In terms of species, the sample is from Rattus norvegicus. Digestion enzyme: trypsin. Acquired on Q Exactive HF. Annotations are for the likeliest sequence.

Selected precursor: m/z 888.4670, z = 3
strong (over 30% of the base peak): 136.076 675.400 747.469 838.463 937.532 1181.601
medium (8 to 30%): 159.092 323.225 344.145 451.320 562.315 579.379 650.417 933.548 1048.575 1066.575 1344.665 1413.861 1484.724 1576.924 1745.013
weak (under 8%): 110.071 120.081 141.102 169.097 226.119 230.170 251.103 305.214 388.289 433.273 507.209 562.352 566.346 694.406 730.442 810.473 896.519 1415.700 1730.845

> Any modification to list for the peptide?
Yes, the peptide has a TMTpro tag on the N-terminus and a TMTpro tag on K17.

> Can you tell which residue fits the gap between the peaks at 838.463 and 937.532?
It works out to 99.069, which fits valine (V) (residue mass 99.068).

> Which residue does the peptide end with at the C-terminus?
Lysine, K.

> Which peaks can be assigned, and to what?
451.320 (y1 +K[TMTpro]) | 579.379 (y2 +Q) | 650.417 (y3 +A) | 747.469 (y4 +P) | 933.548 (y5 +W) | 1048.575 (y6 +D) | 433.273 (b1 +[TMTpro]-Q) | 562.315 (b2 +E) | 675.400 (b3 +L) | 838.463 (b4 +Y) | 937.532 (b5 +V) | 1066.575 (b6 +E) | 1181.601 (b7 +D) | 1344.665 (b8 +Y) | 1415.700 (b9 +A) | 1730.845 (b12 +SID) | 562.352 (y2-NH3) | 730.442 (y4-NH3) | 1484.724 (b10-H2O) | 810.473 (a4) | 141.102 (int(PA-CO)) | 169.097 (int(PA)) | 344.145 (int(VED)) | 507.209 (int(YVED)) | 136.076 (Y immonium) | 159.092 (W immonium) | 305.214 (cleaved tag)

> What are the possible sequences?
[TMTpro]-QELYVEDYASIDWPAQK[TMTpro] - 99%

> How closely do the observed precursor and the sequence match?
Computed m/z 888.4665, giving +0.6 ppm error.

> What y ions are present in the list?
y1, y2, y3, y4, y5 and y6.

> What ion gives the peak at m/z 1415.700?
Assignment for m/z 1415.700: b9, i.e. the first 9 residues (QELYVEDYA), charge 1+.

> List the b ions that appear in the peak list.
b1, b2, b3, b4, b5, b6, b7, b8, b9 and b12.